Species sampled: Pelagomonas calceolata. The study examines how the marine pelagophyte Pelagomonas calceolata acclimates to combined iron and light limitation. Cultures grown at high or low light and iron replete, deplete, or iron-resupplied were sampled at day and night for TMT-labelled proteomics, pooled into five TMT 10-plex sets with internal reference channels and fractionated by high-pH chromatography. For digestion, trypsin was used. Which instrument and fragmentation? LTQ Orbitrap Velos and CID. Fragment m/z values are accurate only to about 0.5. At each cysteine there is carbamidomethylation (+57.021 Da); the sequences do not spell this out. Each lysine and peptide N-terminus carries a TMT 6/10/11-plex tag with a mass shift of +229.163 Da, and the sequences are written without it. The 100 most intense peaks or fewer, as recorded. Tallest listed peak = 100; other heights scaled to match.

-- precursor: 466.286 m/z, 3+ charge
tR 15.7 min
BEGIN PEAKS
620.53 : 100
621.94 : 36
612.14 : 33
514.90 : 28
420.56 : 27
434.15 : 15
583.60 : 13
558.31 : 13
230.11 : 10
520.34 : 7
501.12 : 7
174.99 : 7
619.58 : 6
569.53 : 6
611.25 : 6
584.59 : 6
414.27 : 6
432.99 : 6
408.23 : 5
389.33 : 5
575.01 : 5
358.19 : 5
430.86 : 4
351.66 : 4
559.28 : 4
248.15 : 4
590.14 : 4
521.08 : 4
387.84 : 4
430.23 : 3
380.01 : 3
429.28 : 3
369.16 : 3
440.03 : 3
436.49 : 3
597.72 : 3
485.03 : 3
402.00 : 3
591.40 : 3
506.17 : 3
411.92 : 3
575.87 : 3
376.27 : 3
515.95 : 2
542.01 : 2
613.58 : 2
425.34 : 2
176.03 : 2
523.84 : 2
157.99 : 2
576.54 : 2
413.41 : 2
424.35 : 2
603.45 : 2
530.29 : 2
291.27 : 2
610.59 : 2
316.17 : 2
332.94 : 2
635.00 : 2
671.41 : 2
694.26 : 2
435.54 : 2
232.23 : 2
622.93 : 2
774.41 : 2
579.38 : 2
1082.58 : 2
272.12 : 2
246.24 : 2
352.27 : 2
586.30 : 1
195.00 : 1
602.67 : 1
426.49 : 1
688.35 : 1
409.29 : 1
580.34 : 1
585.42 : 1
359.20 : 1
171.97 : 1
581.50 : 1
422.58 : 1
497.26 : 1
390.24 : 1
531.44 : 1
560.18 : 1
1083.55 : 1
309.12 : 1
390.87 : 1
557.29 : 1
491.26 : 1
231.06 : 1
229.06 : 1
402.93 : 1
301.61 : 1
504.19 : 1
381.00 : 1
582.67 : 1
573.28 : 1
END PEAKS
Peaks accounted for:
ion	m/z
y1	174.99
b1	358.19
b1 isotope	359.20
y3	369.16
y5++	420.56
b2	429.28
y6++	485.03
b5++	514.90
y7++	520.34
b3	558.31
b3 isotope	559.28
b6++	583.60
b7++	612.14
Peptide call: QAELKHGR
Probability: 0.50
Next best: QAEIKHGR, 0.50
Mass alone cannot separate the I and L versions.